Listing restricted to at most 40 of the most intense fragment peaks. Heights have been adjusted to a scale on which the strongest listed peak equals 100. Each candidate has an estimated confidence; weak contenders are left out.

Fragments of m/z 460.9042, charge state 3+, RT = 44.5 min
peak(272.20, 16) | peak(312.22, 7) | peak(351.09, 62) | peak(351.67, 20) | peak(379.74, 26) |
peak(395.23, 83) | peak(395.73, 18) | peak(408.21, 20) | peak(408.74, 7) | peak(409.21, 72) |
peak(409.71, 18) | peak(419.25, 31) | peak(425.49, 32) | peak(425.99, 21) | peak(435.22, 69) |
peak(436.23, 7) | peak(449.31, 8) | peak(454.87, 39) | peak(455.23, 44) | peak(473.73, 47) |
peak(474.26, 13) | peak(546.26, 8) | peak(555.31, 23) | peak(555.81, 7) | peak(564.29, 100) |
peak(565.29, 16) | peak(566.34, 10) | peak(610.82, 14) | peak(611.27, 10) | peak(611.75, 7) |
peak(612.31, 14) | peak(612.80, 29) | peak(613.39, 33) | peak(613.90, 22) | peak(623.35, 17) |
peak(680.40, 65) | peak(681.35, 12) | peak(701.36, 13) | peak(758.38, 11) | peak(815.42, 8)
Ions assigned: 272.20 y2 | 312.22 b3(2+) | 351.09 y5(2+) | 379.74 y6(2+) | 408.21 y7(2+) | 409.21 b5(2+) | 419.25 b1 | 435.22 y3 | 436.23 y3+i | 455.23 precursor-H2O(3+) | 473.73 b6(2+) | 546.26 b7-H2O(2+) or y4-H2O | 555.31 b7(2+) | 564.29 y4 | 565.29 y4+i | 623.35 b3 | 680.40 b4 | 681.35 b4+i | 701.36 y5 | 758.38 y6 | 815.42 y7
ID: [TMTpro]-NFGGHEYPR
Reliability: 0.99
Not ruled out: none close
Theoretical neutral mass: 1379.6907 Da; Precursor mass error: +0.1 ppm; Share of listed intensity explained: 62%; Precursor neutral mass: 1379.691 Da; Residues whose order the peaks leave open: P8-R9

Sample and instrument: The material is from Streptomyces formicae. Conditions of this sample: material: whole-cell biomass; medium: SFM agar; time: 5 days growth. The proteins were cleaved with trypsin. Instrument used: Orbitrap Eclipse. Fragmentation used: CID. Fragment masses are of low resolution, good to about 0.5 m/z.